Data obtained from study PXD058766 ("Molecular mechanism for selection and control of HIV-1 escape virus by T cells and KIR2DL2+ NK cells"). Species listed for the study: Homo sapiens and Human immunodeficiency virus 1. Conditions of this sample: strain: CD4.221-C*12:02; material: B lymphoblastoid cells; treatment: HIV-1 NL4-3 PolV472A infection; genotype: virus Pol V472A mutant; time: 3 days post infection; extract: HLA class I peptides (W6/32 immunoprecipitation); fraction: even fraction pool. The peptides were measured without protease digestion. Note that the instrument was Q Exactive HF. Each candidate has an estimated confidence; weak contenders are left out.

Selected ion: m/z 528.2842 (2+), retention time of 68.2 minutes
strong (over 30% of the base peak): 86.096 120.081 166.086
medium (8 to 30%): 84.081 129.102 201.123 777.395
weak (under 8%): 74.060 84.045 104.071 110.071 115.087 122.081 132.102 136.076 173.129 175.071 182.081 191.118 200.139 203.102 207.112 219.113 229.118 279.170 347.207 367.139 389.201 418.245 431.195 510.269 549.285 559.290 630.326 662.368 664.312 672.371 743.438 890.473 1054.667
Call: FAKAMIDIF
Match probability: 99%
Competing matches: nothing close
Modified residues: none | Elemental formula: C51H78N10O12S | Theoretical neutral mass: 1054.5521 Da | Precursor error: +1.6 ppm | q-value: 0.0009 | Protein match: Suppressor of tumorigenicity 7 protein (ST7, Q9NRC1) | Location: 543-551 | Organism: Homo sapiens
Fragment matches:
m/z 166.086: y1
m/z 279.170: y2
m/z 219.113: b2
m/z 347.207: b3
m/z 418.245: b4
m/z 549.285: b5
m/z 662.368: b6
m/z 777.395: b7
m/z 389.201: b7^2
m/z 890.473: b8
m/z 191.118: a2
m/z 200.139: int AK
m/z 201.123: int ID-CO
m/z 229.118: int ID
m/z 431.195: int AMID
m/z 84.081: imm(K-NH3)
m/z 86.096: imm(L/I)
m/z 120.081: imm(F)